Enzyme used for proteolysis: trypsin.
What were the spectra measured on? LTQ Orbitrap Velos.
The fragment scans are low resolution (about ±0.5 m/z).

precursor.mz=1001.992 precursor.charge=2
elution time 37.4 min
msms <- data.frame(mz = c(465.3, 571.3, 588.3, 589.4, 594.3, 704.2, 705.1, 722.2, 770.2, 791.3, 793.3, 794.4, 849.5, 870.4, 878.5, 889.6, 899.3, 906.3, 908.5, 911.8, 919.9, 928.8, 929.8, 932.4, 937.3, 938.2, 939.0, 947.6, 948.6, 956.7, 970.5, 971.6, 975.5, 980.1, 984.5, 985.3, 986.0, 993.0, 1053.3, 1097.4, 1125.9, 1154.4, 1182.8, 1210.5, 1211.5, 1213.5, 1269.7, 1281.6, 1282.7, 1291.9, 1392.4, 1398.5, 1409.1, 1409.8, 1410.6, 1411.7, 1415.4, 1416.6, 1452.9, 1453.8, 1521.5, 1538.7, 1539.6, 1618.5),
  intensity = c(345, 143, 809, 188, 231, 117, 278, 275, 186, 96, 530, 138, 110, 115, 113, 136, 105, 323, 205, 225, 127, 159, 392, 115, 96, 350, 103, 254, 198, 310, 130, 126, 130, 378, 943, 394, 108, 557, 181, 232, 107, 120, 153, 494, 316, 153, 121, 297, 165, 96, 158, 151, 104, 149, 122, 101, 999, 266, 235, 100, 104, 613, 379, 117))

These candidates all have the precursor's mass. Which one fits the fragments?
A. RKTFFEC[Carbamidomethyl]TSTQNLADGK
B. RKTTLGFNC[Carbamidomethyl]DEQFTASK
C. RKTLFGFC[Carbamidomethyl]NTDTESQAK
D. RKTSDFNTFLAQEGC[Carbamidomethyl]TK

RKTSDFNTFLAQEGC[Carbamidomethyl]TK, choice D. Per candidate, the matched b and y ions number 1 for A, 2 for B, 2 for C and 19 for D.

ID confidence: almost certain, 99%
Annotated peaks: y4 465.3 | y5 +E 594.3 | y6 +Q 722.2 | y7 +A 793.3 | y8 +L 906.3 | y9 +F 1053.3 | y10 +T 1154.4 | y12 +FN 1415.4 | b5 588.3 | b7 +FN 849.5 | b9 +TF 1097.4 | b10 +L 1210.5 | b11 +A 1281.6 | b12 +Q 1409.8 | b13 +E 1538.7 | b15^2 +GC[Carbamidomethyl] 878.5 | y6-H2O 704.2 | y12-NH3 1398.5 | b5-NH3 571.3 | b8-H2O 932.4 | b13-NH3 1521.5 | parent-H2O^2 993.0 | b5 M+1 589.4 | y7 M+1 794.4 | b10 M+1 1211.5 | b11 M+1 1282.7 | b12 M+1 1410.6 | b13 M+1 1539.6